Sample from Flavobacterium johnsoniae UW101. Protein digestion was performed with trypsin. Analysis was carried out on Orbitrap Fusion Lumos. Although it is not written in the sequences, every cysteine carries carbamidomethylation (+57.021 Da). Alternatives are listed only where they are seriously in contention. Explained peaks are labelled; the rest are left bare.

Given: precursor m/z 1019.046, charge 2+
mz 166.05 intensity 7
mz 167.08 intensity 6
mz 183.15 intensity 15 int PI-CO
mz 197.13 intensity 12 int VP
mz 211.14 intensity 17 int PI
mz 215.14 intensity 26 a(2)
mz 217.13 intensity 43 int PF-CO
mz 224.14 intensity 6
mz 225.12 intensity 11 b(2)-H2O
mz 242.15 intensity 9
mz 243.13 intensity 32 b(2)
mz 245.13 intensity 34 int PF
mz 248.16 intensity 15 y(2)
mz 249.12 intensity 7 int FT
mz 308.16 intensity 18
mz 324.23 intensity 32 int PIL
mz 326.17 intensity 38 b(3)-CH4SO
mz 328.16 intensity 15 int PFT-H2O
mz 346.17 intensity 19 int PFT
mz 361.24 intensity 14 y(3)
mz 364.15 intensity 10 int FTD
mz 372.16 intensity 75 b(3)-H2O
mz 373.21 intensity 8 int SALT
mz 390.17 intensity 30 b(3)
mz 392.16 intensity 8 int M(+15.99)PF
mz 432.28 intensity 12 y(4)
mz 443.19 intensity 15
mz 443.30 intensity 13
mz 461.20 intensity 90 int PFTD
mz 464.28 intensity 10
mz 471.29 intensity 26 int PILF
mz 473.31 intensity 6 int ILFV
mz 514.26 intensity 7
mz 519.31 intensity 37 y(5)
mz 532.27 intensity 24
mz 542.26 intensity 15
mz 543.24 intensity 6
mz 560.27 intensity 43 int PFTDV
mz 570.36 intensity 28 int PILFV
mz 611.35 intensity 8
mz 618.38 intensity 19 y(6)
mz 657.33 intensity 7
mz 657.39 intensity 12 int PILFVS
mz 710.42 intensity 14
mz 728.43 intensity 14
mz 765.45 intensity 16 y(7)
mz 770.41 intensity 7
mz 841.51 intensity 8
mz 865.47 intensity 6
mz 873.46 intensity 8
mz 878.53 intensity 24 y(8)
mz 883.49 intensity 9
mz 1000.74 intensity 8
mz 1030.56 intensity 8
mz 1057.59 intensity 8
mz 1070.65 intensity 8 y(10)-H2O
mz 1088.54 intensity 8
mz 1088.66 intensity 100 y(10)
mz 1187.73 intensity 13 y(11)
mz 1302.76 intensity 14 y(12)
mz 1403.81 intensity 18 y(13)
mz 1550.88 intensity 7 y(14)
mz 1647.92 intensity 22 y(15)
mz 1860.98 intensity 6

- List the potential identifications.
    ELM(+15.99)PFTDVPILFVSALTK [99%]

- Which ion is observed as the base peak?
  m/z 1088.66 is due to y(10), that is, the last 10 residues (PILFVSALTK), charge 1+.

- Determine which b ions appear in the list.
  b2 and b3.

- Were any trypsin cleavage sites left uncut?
  The peptide contains none.

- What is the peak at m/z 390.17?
  m/z 390.17 is identified as b(3), representing the first 3 residues (ELM), charge 1+.